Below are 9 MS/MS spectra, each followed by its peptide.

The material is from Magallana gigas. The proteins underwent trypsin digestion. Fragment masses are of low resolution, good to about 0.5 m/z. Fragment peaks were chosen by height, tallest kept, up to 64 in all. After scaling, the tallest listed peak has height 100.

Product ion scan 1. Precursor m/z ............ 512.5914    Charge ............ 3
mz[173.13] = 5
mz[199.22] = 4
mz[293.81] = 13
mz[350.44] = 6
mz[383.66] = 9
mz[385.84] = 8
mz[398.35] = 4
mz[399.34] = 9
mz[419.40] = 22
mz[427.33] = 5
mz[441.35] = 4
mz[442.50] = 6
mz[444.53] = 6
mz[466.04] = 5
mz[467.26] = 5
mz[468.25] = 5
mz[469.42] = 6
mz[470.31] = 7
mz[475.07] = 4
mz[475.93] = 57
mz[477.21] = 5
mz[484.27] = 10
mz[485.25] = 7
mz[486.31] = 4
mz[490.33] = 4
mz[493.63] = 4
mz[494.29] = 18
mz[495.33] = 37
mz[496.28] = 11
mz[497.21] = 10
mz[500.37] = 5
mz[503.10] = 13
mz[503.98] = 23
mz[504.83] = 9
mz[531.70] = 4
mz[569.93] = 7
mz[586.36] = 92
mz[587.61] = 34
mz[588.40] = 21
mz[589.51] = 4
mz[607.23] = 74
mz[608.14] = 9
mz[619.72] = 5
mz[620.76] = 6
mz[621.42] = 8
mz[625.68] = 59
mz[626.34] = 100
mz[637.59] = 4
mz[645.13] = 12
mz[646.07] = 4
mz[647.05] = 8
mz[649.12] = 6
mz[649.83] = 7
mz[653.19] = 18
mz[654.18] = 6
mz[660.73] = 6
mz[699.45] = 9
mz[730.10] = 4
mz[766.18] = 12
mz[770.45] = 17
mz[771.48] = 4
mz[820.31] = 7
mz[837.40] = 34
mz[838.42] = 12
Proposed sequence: NEFMMIALPNLDK (90%)
PTMs: none; Precursor neutral mass: 1534.752 Da
Interpreted peaks: y5++ 293.81; b6++ 383.66; y7++ 385.84; b7++ 419.40; y8++ 442.50; b8++ 475.93; y5 586.36; y11++ 647.05; b5 653.19; b5 isotope 654.18; y6 699.45; y7 770.45; y7 isotope 771.48; b7-NH3 820.31; b7 837.40; b7 isotope 838.42

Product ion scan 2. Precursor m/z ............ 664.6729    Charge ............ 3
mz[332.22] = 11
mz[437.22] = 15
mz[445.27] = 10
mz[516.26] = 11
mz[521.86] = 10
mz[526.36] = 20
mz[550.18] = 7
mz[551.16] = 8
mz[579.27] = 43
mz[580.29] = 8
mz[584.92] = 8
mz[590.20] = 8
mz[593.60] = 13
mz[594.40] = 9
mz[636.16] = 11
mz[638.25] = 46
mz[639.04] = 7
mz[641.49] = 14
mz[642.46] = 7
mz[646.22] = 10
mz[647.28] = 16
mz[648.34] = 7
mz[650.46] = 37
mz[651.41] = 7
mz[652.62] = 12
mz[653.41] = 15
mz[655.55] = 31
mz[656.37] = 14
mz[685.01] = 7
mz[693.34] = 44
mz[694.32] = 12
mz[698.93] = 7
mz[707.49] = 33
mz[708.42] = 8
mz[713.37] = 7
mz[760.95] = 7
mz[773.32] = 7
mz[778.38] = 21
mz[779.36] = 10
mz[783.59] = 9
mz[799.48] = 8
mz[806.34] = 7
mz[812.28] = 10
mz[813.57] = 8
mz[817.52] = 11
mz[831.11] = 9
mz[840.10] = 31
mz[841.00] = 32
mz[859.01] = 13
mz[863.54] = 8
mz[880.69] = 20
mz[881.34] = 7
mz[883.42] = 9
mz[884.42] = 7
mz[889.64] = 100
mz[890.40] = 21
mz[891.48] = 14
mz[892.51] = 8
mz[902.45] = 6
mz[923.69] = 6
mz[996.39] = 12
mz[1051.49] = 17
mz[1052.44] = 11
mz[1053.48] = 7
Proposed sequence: TLVLEHSFDSGLNPSFTK (99%)
PTMs: none; Precursor neutral mass: 1990.997 Da
Interpreted peaks: b9++ 521.86; y5 579.27; y5 isotope 580.29; b11-H2O++ 584.92; y16+++ or b11++ 593.60; b12-H2O++ or y12-H2O++ 641.49; y12++ or b12++ 650.46; y6 or b6 693.34; b13++ 707.49; y14++ 783.59; b15++ 799.48; y7 806.34; y15++ 840.10; y8 863.54; y16++ 889.64; b17++ 923.69

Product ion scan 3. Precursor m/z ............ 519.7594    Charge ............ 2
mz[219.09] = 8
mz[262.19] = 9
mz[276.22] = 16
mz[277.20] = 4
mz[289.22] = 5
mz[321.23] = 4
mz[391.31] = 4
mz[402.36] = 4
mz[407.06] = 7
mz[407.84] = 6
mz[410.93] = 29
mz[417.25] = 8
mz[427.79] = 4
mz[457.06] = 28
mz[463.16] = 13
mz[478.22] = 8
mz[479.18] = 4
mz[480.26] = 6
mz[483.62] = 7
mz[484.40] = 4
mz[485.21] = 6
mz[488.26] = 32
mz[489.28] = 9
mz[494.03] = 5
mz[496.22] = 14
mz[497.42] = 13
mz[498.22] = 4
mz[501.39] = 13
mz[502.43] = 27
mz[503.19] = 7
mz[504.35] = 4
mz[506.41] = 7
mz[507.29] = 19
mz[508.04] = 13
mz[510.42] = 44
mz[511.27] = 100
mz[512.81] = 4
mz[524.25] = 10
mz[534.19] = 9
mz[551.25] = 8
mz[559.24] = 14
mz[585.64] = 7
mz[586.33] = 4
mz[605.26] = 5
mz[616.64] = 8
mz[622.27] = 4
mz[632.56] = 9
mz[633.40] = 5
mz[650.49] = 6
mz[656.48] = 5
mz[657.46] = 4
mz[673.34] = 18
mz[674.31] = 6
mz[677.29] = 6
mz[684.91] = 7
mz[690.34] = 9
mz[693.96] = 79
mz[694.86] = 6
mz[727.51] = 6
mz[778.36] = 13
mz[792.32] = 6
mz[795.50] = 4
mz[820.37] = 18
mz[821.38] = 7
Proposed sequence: FAFNAAQNR (99%)
PTMs: none; Precursor neutral mass: 1037.504 Da
Interpreted peaks: b2 219.09; y2 289.22; y7++ 410.93; y3 417.25; b4-NH3 463.16; b4 480.26; y4 488.26; y4 isotope 489.28; precursor-H2O++ 510.42; b5-NH3 534.19; b5 551.25; y5 559.24; b6-NH3 605.26; b6 622.27; y6 673.34; y6 isotope 674.31; y7 820.37; y7 isotope 821.38

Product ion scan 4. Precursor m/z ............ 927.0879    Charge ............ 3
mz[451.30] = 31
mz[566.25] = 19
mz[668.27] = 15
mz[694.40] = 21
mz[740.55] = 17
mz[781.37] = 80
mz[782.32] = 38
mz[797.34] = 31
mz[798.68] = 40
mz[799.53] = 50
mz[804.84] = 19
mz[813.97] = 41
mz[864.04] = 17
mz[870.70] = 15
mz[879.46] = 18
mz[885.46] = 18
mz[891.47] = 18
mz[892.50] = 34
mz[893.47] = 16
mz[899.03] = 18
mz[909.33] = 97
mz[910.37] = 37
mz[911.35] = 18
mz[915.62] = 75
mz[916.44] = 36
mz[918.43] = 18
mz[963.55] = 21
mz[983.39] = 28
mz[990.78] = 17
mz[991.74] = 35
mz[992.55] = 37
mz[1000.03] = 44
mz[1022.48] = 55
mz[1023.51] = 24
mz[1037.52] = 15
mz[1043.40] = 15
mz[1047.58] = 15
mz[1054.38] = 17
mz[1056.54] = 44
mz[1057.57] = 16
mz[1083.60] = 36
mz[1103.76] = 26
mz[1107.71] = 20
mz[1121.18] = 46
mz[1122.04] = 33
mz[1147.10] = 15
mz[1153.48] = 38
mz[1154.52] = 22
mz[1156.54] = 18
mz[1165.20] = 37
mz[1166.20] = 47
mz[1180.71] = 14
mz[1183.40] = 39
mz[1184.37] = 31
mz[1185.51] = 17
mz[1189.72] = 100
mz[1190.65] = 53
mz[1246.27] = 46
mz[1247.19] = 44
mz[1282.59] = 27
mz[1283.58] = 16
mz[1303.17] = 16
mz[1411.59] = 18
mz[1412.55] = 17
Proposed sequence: C[Carbamidomethyl]QIHEEWAEGKEEMLQSQDYLR (99%)
PTMs: carbamidomethylation on C1; Precursor neutral mass: 2778.242 Da
Interpreted peaks: y3 451.30; y4 566.25; b5 668.27; y5 694.40; y6 781.37; y6 isotope 782.32; b6 797.34; y13++ 798.68; b13-H2O++ 804.84; b13++ 813.97; b14++ 879.46; y15++ 899.03; y7 909.33; y7 isotope 910.37; y16++ 991.74; b16++ 1000.03; y8 1022.48; y8 isotope 1023.51; b17++ 1043.40; y17-H2O++ 1047.58; b8 1054.38; y17++ 1056.54; b18++ 1107.71; y18++ 1121.18; y9 1153.48; y9 isotope 1154.52; b19++ 1165.20; b9 1183.40; b9 isotope 1184.37; y19++ 1189.72; y20++ or b20++ 1246.27; y10 1282.59; y10 isotope 1283.58; b21++ 1303.17; y11 1411.59; y11 isotope 1412.55

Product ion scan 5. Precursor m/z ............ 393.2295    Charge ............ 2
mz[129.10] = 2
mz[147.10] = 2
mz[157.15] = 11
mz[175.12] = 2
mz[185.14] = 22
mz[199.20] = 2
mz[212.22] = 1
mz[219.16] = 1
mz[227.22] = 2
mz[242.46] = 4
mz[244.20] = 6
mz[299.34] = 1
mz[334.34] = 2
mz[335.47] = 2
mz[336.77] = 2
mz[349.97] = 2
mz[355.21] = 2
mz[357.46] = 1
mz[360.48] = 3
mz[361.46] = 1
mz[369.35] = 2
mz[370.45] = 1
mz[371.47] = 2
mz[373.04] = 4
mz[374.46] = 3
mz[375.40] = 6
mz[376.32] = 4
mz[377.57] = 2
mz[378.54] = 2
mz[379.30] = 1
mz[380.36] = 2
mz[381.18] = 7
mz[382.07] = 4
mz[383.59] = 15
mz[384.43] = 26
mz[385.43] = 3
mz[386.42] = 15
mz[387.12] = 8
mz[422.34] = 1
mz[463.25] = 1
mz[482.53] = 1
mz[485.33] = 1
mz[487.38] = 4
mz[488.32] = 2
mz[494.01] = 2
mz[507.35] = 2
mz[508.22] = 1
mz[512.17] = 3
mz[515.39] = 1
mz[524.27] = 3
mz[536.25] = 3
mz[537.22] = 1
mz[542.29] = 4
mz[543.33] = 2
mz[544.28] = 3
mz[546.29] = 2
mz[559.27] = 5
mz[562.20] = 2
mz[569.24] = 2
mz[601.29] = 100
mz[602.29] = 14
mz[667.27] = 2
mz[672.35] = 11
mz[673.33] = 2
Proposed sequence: LAGGGSVPK (99%)
PTMs: none; Precursor neutral mass: 784.444 Da
Interpreted peaks: y1-H2O 129.10; y1 147.10; a2 157.15; b2 185.14; y2 244.20; y8++ 336.77; precursor-H2O++ 384.43; y5 487.38; b7-H2O 524.27; b7 542.29; b7 isotope 543.33; y6 544.28; y7 601.29; y7 isotope 602.29; y8 672.35; y8 isotope 673.33

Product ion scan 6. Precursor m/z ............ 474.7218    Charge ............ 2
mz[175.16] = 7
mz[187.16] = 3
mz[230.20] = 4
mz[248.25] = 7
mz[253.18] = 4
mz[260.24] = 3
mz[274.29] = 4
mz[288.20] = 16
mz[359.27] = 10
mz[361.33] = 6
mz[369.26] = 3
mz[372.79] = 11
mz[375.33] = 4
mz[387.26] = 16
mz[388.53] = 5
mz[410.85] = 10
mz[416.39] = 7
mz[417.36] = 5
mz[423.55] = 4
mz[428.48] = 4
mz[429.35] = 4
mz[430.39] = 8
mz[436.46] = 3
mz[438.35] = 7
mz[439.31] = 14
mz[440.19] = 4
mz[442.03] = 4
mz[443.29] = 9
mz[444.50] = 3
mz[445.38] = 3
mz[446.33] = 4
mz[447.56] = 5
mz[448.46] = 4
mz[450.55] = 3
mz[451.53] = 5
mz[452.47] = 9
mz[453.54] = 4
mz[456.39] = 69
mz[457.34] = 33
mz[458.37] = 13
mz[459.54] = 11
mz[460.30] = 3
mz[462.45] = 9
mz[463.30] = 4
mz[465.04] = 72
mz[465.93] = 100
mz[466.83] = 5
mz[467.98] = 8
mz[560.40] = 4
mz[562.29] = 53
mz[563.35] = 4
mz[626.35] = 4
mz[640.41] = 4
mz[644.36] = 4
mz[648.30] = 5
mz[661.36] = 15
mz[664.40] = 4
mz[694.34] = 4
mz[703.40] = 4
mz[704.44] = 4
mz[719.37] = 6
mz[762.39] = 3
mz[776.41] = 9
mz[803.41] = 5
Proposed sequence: DGDVSNSVR (99%)
PTMs: none; Precursor neutral mass: 947.429 Da
Interpreted peaks: y1 175.16; y2 274.29; b3 288.20; y3 361.33; b4-H2O 369.26; b4 387.26; precursor-H2O++ 465.93; y5 562.29; y5 isotope 563.35; y6-NH3 644.36; y6 661.36; y7 776.41

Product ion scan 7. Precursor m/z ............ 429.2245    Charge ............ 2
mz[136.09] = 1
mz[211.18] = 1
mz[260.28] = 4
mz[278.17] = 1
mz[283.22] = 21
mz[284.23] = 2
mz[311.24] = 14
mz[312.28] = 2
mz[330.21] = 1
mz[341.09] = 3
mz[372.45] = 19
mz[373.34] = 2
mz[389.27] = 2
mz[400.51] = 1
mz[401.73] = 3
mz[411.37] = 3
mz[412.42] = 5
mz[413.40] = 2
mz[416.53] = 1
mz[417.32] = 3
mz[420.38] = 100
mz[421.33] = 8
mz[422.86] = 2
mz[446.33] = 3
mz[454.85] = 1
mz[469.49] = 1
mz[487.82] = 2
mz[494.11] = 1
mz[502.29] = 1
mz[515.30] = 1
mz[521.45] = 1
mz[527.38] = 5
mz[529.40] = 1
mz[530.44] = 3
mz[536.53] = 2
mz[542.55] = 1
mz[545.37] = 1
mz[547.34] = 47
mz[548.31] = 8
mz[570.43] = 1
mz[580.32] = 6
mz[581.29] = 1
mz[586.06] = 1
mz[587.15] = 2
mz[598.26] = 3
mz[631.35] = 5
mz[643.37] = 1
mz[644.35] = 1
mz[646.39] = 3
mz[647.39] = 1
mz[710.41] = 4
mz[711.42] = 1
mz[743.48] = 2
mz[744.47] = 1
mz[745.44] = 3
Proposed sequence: FYTGEIK (99%)
PTMs: none; Precursor neutral mass: 856.434 Da
Interpreted peaks: y2 260.28; a2 283.22; b2 311.24; precursor-H2O++ 420.38; y4 446.33; y5-NH3 530.44; y5 547.34; y5 isotope 548.31; b5-H2O 580.32; b5-H2O isotope 581.29; b5 598.26; y6 710.41

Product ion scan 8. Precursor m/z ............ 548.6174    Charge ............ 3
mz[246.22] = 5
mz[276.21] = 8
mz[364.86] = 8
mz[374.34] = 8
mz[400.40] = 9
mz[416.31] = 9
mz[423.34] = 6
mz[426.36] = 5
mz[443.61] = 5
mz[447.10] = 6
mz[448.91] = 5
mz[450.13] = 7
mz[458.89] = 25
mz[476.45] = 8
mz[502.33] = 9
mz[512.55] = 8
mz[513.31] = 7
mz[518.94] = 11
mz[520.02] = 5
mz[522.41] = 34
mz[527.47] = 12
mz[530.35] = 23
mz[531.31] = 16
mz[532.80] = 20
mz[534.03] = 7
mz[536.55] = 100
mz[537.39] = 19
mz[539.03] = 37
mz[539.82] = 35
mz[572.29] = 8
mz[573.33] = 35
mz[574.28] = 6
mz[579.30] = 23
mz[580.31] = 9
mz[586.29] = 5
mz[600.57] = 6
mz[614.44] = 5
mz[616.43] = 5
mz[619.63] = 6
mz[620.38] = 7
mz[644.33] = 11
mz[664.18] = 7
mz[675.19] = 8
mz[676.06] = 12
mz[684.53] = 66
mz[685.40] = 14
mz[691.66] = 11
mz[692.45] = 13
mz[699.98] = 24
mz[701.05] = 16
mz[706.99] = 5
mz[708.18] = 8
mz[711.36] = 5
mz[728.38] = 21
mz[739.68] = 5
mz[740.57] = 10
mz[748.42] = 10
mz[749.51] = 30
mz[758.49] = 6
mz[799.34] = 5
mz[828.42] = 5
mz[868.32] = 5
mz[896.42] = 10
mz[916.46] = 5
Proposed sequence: NETVQGVASNAAQGAVK (99%)
PTMs: none; Precursor neutral mass: 1642.830 Da
Interpreted peaks: y2 246.22; y4 374.34; b8++ 400.40; y9++ 423.34; y10++ 458.89; y5 502.33; b11-H2O++ 527.47; b11++ 536.55; b5 572.29; y6 573.33; y6 isotope 574.28; y7 644.33; b15++ 699.98; b7-NH3 711.36; b7 728.38; b16-H2O++ 740.57; b16++ 749.51; y8 758.49; b8 799.34; y10 916.46

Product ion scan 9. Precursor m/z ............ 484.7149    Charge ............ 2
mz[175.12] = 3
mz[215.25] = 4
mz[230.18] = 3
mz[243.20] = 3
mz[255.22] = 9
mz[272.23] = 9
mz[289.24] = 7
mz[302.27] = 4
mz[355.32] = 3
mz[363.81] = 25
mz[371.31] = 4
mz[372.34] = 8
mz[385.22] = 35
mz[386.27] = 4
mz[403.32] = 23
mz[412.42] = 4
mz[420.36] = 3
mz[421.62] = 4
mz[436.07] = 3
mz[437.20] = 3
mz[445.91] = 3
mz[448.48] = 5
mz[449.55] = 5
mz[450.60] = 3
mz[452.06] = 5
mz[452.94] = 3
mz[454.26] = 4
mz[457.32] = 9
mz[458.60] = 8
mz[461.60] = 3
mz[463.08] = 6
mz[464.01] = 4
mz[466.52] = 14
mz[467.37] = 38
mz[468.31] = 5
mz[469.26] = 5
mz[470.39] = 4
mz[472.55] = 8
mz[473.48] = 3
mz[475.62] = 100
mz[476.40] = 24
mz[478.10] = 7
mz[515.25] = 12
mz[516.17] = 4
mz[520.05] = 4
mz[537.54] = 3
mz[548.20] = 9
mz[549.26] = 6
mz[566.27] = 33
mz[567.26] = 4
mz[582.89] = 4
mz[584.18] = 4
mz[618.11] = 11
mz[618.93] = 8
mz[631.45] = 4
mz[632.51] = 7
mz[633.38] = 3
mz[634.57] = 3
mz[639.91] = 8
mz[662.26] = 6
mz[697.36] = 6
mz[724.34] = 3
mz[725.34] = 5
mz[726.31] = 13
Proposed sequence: ELC[Carbamidomethyl]YNNR (99%)
PTMs: carbamidomethylation on C3; Precursor neutral mass: 967.415 Da
Interpreted peaks: y1 175.12; a2 215.25; b2 243.20; y2-NH3 272.23; y2 289.24; y5++ 363.81; b3-H2O or y3-H2O 385.22; y3 or b3 403.32; precursor-H2O++ 475.62; b4-H2O 548.20; y4 or b4 566.27; b5-H2O 662.26; y5 726.31